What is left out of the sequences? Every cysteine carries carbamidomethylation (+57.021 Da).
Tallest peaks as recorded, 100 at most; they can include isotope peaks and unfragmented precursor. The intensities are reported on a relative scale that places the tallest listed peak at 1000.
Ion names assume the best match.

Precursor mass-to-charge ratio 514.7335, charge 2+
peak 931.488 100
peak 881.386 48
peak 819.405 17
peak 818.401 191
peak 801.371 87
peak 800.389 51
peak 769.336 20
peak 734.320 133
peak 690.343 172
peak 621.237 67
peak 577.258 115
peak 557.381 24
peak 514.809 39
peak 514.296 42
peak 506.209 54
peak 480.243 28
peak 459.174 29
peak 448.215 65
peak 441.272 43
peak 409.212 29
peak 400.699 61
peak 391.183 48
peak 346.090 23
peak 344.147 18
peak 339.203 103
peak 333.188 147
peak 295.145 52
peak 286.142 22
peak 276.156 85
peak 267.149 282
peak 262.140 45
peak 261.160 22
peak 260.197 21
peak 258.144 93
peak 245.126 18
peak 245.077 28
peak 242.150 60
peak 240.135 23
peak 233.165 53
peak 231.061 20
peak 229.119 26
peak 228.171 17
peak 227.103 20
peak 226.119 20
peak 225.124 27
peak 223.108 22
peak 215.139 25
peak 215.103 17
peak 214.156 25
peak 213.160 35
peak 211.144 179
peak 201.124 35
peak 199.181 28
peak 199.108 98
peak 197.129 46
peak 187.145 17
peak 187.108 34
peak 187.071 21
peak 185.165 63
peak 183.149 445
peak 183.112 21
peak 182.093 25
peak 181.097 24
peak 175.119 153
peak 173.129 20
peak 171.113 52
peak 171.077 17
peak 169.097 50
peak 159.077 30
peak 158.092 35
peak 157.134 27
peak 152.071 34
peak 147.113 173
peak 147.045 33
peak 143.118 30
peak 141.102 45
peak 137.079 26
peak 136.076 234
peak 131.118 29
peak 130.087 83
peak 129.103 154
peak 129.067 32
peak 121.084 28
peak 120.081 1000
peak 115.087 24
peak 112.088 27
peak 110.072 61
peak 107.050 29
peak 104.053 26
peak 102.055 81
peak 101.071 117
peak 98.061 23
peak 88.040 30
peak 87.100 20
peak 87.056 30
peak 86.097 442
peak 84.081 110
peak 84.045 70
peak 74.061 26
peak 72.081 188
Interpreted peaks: y1 +K 147.11, y2 +E 276.16, y3 +D 391.18, y4 +D 506.21, y5 +D 621.24, y6 +L 734.32, y7 +F 881.39, b2 +FF 295.15, y1-H2O 129.10, y1-NH3 130.09, y2-H2O 258.14, a2 267.15, internal LDD 344.15, internal DDD 346.09, internal LDDD 459.17, E-H2O immonium 84.05, K-NH3 immonium 84.08, L/I immonium 86.10, D immonium 88.04, E immonium 102.06, F immonium 120.08, L/I immonium 13C 87.10, F immonium 13C 121.08
Hits:
1) FFLDDDEK [confident, 99%]
Mods: none
Error: +2.5 ppm
Intensity explained: 42%
Bond coverage: 7 of 7
Organism: Caenorhabditis elegans
Precursor neutral mass: 1027.452 Da
Order not fixed by the main ion series: none

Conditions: The study covers Caenorhabditis elegans and Homo sapiens. Digest: trypsin. Acquired on Q Exactive HF with HCD.